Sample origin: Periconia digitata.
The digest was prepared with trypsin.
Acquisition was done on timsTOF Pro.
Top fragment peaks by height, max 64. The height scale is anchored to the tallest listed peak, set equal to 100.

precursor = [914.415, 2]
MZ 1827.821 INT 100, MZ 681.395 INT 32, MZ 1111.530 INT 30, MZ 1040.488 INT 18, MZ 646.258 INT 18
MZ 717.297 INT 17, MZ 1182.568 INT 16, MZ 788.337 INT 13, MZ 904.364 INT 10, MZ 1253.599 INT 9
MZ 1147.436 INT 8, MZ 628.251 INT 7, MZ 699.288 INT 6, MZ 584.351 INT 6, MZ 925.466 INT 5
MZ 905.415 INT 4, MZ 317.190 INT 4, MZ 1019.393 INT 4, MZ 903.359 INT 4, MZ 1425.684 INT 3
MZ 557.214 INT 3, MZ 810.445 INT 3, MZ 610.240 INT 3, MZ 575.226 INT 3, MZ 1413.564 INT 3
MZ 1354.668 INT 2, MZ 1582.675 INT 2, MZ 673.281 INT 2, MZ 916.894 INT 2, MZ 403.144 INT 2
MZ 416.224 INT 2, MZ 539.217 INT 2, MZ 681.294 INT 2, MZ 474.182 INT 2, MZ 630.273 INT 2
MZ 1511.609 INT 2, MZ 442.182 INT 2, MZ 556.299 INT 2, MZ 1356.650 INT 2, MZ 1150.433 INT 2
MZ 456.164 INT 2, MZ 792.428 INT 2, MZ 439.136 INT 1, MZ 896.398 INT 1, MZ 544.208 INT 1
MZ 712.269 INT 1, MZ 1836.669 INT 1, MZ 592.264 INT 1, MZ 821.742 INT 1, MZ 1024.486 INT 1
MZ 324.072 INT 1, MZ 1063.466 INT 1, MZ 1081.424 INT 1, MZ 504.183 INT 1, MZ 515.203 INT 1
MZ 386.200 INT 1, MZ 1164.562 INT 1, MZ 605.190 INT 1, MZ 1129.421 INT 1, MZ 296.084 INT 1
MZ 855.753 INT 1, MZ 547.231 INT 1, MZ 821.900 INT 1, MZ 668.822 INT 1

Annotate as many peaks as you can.
317.190 (y3 +AAR); 584.351 (y6 +PAV); 681.395 (y7 +P); 810.445 (y8 +E); 925.466 (y9 +D); 1040.488 (y10 +D); 1111.530 (y11 +A); 1182.568 (y12 +A); 1253.599 (y13 +A); 1354.668 (y14 +T); 1425.684 (y15 +A); 403.144 (b4); 474.182 (b5 +A); 575.226 (b6 +T); 646.258 (b7 +A); 717.297 (b8 +A); 788.337 (b9 +A); 903.359 (b10 +D); 1147.436 (b12 +DE); 1511.609 (b16); 1582.675 (b17 +A); 792.428 (y8-H2O); 1164.562 (y12-H2O); 668.822 (y14-H2O^2); 456.164 (b5-H2O); 557.214 (b6-H2O); 628.251 (b7-H2O); 699.288 (b8-H2O); 1129.421 (b12-H2O); 547.231 (a6); 905.415 (parent-H2O^2); 1827.821 (parent)

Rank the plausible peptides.
1. ADDTATAAADDEPPAVAAR, probability 99%

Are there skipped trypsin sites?
None.